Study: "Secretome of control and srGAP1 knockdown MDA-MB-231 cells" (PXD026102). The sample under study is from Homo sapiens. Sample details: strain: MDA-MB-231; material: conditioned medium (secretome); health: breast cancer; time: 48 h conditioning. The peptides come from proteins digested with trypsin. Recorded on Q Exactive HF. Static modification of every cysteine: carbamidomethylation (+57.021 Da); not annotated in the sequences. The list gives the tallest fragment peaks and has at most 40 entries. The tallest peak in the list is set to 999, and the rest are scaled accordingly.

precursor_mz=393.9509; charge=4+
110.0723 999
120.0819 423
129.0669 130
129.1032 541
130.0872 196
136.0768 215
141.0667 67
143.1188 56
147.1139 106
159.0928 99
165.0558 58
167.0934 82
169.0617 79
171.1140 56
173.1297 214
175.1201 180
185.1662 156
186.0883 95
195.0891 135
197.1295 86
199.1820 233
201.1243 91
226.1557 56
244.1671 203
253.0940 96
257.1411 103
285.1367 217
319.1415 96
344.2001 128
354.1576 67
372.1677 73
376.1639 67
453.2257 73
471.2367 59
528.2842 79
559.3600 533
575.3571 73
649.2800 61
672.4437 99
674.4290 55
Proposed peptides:
* IKLSMDHVCLGHY [90%]
Modifications: only the fixed ones
Theoretical neutral mass: 1571.7589 Da
Intensity explained: 23%
Cleavages seen: 3 of 12
Taxon: Homo sapiens
Precursor neutral mass: 1571.774 Da
Order not shown by the fragments: I1-V8, C9-L10, H12-Y13
Peak identities: 319.1415 y2 | 376.1639 y3 | 649.2800 y5 | 471.2367 y4-H2O | 110.0723 imm. H | 136.0768 imm. Y